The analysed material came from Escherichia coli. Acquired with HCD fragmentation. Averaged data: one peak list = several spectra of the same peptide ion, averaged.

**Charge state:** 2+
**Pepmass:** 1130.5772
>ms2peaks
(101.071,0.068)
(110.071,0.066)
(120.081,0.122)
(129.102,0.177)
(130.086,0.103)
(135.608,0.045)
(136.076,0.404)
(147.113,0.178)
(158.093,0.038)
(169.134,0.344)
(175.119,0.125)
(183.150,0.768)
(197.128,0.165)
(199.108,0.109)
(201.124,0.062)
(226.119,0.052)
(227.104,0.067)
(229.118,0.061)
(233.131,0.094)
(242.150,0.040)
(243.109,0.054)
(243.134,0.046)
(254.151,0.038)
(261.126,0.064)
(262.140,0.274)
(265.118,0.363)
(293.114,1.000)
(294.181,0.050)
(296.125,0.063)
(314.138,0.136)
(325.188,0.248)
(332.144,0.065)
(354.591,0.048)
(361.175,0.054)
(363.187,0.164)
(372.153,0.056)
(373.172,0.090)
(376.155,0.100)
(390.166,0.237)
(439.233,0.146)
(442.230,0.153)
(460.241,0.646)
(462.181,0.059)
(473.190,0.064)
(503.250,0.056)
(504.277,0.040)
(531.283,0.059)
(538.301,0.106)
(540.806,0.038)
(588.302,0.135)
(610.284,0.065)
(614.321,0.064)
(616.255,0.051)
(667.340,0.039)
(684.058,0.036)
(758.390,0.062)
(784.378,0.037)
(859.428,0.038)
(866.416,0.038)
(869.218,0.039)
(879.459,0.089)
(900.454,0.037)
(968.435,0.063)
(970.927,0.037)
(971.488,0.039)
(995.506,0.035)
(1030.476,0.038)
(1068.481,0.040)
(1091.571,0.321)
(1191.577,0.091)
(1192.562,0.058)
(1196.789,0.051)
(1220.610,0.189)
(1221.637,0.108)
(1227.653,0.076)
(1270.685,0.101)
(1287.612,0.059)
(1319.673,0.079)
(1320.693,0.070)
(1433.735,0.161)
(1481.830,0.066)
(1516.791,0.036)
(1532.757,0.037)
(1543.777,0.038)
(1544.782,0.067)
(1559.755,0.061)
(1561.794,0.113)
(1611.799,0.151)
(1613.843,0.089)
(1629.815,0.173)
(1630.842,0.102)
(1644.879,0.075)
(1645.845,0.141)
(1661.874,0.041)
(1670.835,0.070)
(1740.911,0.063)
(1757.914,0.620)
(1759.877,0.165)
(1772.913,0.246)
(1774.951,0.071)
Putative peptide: YEPIPVQNVEPTLGIGAPTDK with a sodium ion in place of a proton (+21.982 Da); the site is not settled
Confidence: very high
Identified fragments:
| m/z | ion |
|---|---|
| 101.07 | imm Q |
| 129.10 | y1-H2O |
| 130.09 | y1-NH3 |
| 136.08 | imm Y |
| 147.11 | y1 |
| 169.13 | internal PV-CO |
| 197.13 | internal PV |
| 199.11 | internal PT |
| 226.12 | internal GAP |
| 227.10 | internal EP |
| 242.15 | internal IGA |
| 243.11 | internal QN |
| 262.14 | y2 |
| 265.12 | a2 |
| 293.11 | b2 |
| 296.13 | internal PTD-H2O |
| 314.14 | internal PTD |
| 325.19 | internal PVQ |
| 363.19 | y3 |
| 372.15 | b3-H2O |
| 390.17 | b3 |
| 439.23 | internal PVQN |
| 442.23 | y4-H2O |
| 460.24 | y4 |
| 503.25 | b4 |
| 531.28 | y5 |
| 538.30 | internal PVQNV |
| 588.30 | y6 |
| 758.39 | y8 |
| 879.46 | y17²⁺ |
| 1191.58 | b10 |
| 1192.56 | b10 13C |
| 1220.61 | y12 |
| 1319.67 | y13 |
| 1320.69 | y13 13C |
| 1433.74 | y14 |
| 1543.78 | y15-H2O |
| 1544.78 | y15-NH3 |
| 1559.76 | b14 |
| 1561.79 | y15 |
| 1740.91 | y17-NH3 |
| 1757.91 | y17 |